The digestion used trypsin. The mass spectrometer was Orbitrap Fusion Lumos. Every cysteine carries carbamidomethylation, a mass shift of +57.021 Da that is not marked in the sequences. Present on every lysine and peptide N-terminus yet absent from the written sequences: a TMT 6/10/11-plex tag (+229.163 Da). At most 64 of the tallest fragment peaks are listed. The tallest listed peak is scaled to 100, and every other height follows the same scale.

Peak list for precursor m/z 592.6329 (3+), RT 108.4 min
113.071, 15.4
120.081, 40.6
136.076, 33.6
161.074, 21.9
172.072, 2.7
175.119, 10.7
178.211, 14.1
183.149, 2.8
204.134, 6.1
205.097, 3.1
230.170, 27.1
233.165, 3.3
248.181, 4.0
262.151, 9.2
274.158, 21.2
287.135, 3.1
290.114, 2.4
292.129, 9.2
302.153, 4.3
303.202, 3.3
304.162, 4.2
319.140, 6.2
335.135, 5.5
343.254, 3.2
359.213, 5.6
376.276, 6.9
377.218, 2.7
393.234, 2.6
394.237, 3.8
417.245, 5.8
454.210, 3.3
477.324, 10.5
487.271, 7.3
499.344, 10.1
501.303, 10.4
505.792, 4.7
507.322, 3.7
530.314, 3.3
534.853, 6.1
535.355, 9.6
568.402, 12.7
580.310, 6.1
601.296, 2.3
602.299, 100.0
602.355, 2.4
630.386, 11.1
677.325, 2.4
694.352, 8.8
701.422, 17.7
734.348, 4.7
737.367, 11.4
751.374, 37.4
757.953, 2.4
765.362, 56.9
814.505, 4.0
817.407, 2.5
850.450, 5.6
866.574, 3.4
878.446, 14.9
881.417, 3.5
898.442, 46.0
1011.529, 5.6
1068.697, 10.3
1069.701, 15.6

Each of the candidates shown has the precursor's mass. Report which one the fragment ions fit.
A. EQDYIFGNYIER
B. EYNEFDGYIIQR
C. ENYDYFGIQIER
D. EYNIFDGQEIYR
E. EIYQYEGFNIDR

EQDYIFGNYIER, option A. Count of matched b and y ions: 13 for A, 4 for B, 4 for C, 3 for D and 2 for E.

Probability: 99%
What each peak is: 120.081 immonium F; 136.076 immonium Y; 172.072 internal GN; 175.119 y1; 205.097 internal FG; 230.170 cleaved tag; 287.135 y2-NH3; 304.162 y2; 319.140 internal FGN; 335.135 internal GNY; 359.213 b1; 417.245 y3; 487.271 b2; 580.310 y4; 602.299 b3; 677.325 y5-NH3; 694.352 y5; 734.348 y6-NH3; 737.367 a4; 751.374 y6; 765.362 b4; 850.450 a5; 878.446 b5; 881.417 y7-NH3; 898.442 y7; 1011.529 y8